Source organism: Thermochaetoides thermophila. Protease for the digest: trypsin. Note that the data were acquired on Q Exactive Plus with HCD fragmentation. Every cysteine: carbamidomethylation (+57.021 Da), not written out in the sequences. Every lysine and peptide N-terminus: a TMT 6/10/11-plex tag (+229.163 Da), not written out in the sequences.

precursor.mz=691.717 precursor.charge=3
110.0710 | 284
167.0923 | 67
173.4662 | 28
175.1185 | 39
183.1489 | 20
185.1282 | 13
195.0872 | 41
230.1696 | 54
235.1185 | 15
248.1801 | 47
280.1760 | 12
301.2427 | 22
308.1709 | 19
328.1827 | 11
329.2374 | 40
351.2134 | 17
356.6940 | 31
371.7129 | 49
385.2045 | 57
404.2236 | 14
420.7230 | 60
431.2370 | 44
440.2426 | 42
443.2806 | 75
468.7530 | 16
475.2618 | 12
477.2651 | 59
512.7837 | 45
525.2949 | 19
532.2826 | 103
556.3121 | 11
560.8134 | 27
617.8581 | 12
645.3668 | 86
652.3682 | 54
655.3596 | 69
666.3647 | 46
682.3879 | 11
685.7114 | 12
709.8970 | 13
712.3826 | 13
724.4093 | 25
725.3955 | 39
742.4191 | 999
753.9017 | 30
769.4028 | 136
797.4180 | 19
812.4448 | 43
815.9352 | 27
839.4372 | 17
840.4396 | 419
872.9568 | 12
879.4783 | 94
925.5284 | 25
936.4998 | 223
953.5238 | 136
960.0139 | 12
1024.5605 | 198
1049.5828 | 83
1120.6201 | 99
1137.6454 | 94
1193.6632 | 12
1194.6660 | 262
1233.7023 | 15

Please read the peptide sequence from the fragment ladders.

Precursor at m/z 691.717 and 3+, hence neutral mass 2072.129 Da.

y series, reading in from the C-terminus, initial value water plus a proton (19.018):
y1 175.1185: +156.1007 = R
y ion 404.2236: +229.1051 = possibly Q + T (order not shown)
y ion 475.2618: +71.0382 = A
y ion 532.2826: +57.0208 = G
y ion 645.3668: +113.0842 = L/I
y ion 742.4191: +97.0523 = P
y ion 879.4783: +137.0592 = H
y ion 936.4998: +57.0215 = G
y ion 1049.5828: +113.0830 = L/I
y ion 1120.6201: +71.0373 = A
y ion 1233.7023: +113.0822 = L/I
Subtracting the last y ion from MH+: 839.43 = an unread stretch

Beginning at a proton (1.007), read the b ions from the N-terminus:
b1 329.2374: +328.2301 = V with the terminal +229.16
b2 443.2806: +114.0432 = N
b4 655.3596: +212.0790 = possibly D + P (order not shown)
b5 712.3826: +57.0230 = G
b6 769.4028: +57.0202 = G
b7 840.4396: +71.0368 = A
b8 953.5238: +113.0842 = L/I
b9 1024.5605: +71.0367 = A
b10 1137.6454: +113.0849 = L/I
b11 1194.6660: +57.0206 = G

These steps get as far as VN<gap 212.0790>GGALALGHPLGA<gap 229.1051>R, leaving the gaps open. Each L may be isoleucine.

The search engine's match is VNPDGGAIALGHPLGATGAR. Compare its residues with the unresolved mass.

PD weighs 212.080, for the gap of 212.0790.
TGA weighs 229.106, for the gap of 229.1051.
Its calculated mass is 2072.133 Da, and the precursor gives 2072.129.

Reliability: high
Peak identities:
* 742.4191 = y8
* 840.4396 = b7
* 110.0710 = H immonium
* 1194.6660 = b11
* 936.4998 = y10
* 1024.5605 = b9
* 769.4028 = b6
* 953.5238 = b8
* 532.2826 = y6
* 1120.6201 = y12
* 1137.6454 = b10
* 879.4783 = y9
* 645.3668 = y7
* 1049.5828 = y11
* 443.2806 = b2
* 655.3596 = b4
* 167.0923 = internal GH-CO
* 230.1696 = whole tag
* 371.7129 = y8²⁺
* 666.3647 = b12²⁺
* 431.2370 = y9-H2O²⁺
* 812.4448 = a7
* 440.2426 = y9²⁺
* 195.0872 = internal GH
* 329.2374 = b1
* 725.3955 = y8-NH3
* 175.1185 = y1
* 560.8134 = y12²⁺
* 815.9352 = y18²⁺
* 724.4093 = y8-H2O
* 925.5284 = a8
* 301.2427 = a1
* 525.2949 = y11²⁺
* 308.1709 = internal LGH
* 468.7530 = y10²⁺
* 235.1185 = internal HP
* 1233.7023 = y13
* 404.2236 = y4
* 712.3826 = b5
* 709.8970 = y16²⁺
* 185.1282 = internal AI
* 872.9568 = y19²⁺
* 475.2618 = y5
* 685.7114 = prec-H2O³⁺